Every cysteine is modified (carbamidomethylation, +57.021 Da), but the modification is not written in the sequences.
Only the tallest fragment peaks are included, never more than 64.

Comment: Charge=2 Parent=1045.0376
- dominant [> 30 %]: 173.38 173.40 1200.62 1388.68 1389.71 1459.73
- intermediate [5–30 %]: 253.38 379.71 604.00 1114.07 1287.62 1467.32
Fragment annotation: 1200.62 = y12, 1287.62 = y13 +S, 1388.68 = y14 +T, 1459.73 = y15 +A
Sequences that fit: {"ISTGATVATSSSSGYGTILTSK": "tentative"}
Precursor neutral mass: 2088.061 Da

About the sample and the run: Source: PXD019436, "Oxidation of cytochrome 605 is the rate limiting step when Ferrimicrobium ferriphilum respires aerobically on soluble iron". The sample is from Ferrimicrobium acidiphilum DSM 19497. Sample details: run type: fraction series; strain: DSM 19497; material: cells; fraction: basic reverse phase fraction 02. For digestion, trypsin was used. Which instrument and fragmentation? Orbitrap Fusion and HCD.